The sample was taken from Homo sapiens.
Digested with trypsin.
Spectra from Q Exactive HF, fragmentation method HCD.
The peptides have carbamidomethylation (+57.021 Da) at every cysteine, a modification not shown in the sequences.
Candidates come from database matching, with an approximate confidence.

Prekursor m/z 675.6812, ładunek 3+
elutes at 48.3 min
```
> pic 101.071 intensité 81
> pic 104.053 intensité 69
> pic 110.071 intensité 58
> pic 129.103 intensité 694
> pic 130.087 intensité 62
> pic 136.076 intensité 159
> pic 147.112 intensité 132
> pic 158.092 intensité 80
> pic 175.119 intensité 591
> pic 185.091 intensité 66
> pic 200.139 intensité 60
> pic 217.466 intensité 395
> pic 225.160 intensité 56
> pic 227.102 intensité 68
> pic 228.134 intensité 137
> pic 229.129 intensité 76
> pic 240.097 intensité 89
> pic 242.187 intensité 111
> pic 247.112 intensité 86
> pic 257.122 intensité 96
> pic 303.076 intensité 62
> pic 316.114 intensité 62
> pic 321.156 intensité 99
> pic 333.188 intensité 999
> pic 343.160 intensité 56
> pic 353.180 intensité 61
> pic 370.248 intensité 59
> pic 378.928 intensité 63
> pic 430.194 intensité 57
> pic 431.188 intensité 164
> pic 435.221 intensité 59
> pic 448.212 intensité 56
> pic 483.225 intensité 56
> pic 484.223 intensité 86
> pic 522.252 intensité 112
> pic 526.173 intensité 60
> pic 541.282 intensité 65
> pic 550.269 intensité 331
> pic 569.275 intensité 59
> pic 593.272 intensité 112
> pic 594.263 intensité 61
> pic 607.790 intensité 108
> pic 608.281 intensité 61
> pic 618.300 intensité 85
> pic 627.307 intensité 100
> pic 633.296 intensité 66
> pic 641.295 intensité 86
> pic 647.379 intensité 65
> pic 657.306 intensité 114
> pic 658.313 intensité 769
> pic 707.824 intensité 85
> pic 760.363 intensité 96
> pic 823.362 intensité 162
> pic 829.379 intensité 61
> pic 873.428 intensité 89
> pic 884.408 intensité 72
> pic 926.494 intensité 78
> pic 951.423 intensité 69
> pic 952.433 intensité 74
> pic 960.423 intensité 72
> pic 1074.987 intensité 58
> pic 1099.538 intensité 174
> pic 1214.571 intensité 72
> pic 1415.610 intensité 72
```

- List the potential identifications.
  LKQQIAEDPELTHSSSNK
ID confidence: 0.99

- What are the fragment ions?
  101.07 (immonium Q); 110.07 (immonium H); 129.10 (y(1)-18); 130.09 (y(1)-17); 147.11 (y(1)); 225.16 (b(2)-17); 242.19 (b(2)); 316.11 (int(AED)); 321.16 (y(6)-18(2+)); 370.25 (b(3)); 435.22 (y(4)); 522.25 (y(5)); 550.27 (y(10)(2+)); 607.79 (y(11)(2+)); 641.30 (y(6)-18); 707.82 (y(13)(2+)); 760.36 (y(7)); 873.43 (y(8)); 926.49 (b(8)); 1099.54 (y(10)); 1214.57 (y(11))

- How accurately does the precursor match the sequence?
  m/z calculated: 675.6798. Resulting error: +2.1 ppm.

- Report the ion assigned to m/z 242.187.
  m/z 242.187 is labelled b(2), which refers to the first 2 residues (LK), charge 1+.